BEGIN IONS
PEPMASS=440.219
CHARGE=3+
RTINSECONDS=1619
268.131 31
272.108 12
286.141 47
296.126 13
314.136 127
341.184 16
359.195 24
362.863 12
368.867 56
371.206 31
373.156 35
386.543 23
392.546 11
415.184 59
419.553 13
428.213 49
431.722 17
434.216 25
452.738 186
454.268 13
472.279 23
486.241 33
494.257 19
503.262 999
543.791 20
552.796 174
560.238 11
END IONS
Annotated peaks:
503.262,y8++
452.738,y7++
552.796,y9++
314.136,b3
415.184,b4
368.867,y9+++
286.141,a3
371.206,y6++
434.216,prec-H2O+++
543.791,y9-H2O++
494.257,y8-H2O++
296.126,b3-H2O
560.238,b5-H2O
392.546,y10+++
Possible peptides:
  (fo)-DAVTYTEHAKR (0.40)
Neutral mass: 1317.635 Da

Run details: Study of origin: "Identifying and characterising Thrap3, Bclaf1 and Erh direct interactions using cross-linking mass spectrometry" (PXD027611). Biological source: Mus musculus. The sample: strain: mouse embryonic stem cells; material: nuclear extract; treatment: DSSO cross-linking; extract: anti-ARID1A immunoprecipitation, high-pH reversed-phase fractionated. Digestion: trypsin. Acquisition: CID on Orbitrap Fusion Lumos.